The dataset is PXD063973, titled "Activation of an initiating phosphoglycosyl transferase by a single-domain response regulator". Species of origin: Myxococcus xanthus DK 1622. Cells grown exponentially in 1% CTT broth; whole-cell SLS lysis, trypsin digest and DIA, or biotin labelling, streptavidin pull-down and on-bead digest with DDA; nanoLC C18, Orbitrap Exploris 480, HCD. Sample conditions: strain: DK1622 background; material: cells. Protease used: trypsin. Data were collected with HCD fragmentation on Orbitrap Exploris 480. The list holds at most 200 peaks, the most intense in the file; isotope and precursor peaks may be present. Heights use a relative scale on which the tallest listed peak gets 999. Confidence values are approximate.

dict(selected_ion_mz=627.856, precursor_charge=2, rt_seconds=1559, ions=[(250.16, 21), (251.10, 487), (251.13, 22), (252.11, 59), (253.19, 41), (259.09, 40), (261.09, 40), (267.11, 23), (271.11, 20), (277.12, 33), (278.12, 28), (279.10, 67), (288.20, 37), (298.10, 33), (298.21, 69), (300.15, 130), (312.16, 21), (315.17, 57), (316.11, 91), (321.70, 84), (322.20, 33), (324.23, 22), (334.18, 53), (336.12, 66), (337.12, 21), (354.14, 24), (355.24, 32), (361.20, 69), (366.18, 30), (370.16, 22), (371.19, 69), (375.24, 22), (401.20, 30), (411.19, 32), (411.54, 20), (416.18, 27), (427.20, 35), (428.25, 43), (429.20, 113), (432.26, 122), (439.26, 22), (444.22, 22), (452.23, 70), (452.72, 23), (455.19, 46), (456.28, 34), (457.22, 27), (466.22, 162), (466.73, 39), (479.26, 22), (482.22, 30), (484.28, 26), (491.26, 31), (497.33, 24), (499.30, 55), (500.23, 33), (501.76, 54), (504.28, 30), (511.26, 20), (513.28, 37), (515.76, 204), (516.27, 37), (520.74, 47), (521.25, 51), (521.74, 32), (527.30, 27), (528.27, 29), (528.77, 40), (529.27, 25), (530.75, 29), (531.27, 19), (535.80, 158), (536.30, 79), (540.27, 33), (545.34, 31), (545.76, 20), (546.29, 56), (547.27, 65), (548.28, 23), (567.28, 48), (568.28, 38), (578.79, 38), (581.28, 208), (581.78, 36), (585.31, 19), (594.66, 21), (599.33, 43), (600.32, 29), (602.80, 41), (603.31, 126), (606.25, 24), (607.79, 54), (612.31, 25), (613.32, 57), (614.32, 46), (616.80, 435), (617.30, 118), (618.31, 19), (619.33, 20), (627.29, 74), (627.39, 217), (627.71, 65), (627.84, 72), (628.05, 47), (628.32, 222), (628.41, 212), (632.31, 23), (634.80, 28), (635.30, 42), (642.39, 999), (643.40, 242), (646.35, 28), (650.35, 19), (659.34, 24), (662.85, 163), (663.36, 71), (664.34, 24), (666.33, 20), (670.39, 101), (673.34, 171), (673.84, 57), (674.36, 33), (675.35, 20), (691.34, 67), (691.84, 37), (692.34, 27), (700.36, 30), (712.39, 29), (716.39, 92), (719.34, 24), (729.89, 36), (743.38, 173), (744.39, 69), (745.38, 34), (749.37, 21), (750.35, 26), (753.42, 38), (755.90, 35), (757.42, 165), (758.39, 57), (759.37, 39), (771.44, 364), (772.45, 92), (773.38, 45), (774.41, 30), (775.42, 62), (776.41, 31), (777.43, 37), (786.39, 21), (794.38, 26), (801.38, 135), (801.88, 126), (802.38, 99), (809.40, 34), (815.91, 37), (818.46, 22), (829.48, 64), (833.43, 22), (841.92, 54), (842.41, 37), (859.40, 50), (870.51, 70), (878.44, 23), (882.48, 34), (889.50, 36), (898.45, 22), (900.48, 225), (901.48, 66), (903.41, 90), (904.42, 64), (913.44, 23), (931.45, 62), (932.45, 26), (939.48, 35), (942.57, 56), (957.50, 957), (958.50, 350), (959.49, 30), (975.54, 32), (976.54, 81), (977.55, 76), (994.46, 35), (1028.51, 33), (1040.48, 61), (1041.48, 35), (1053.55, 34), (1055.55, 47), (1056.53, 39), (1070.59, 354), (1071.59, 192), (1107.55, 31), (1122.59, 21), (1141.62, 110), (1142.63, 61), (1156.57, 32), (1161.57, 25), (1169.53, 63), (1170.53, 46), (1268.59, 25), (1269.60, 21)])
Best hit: LALGEEPIGSLR, probability 0.99
PTMs: none; Elemental formula: C55H95N15O18; Theoretical neutral mass: 1253.6980 Da; Cleavages seen: 10 of 11; Protein's organism: Myxococcus xanthus; Precursor neutral mass: 1253.697 Da; Cleavage: one end was not made by the enzyme; Order taken from the database: L11-R12
Fragment annotation:
288.20	y2
298.21	b3
300.15	int(LGE)
316.11	int(GEE)
321.70	y6++
322.20	y6++ isotope
355.24	b4
371.19	int(ALGE)
375.24	y3
429.20	int(LGEE)
432.26	y4
456.28	a5
479.26	y9++
484.28	b5
535.80	y10++
536.30	y10++ isotope
545.34	y5
613.32	b6
614.32	b6 isotope
642.39	y6
643.40	y6 isotope
771.44	y7
882.48	y8-H2O
900.48	y8
901.48	y8 isotope
939.48	y9-H2O
957.50	y9
958.50	y9 isotope
1053.55	y10-NH3
1070.59	y10
1071.59	y10 isotope
1141.62	y11
1142.63	y11 isotope